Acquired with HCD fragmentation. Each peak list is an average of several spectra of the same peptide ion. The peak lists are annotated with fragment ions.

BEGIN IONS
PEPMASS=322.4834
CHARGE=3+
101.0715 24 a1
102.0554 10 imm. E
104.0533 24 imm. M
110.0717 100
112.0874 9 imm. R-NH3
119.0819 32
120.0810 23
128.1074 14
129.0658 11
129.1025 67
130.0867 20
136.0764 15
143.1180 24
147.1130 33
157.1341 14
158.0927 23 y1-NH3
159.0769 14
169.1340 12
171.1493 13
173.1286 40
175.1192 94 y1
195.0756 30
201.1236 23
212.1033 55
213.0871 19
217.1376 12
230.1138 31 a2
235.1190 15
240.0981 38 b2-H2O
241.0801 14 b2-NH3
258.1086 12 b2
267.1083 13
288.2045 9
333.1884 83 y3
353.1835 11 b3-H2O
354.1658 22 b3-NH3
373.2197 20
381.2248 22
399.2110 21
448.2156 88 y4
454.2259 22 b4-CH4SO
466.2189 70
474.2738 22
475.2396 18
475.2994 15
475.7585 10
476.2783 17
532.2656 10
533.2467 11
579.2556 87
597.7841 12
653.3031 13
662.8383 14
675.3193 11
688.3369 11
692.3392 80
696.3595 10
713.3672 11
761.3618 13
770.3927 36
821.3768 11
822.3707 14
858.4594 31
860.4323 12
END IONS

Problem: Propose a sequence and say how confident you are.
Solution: QELM[Oxidation]DSAR (prob. 0.99)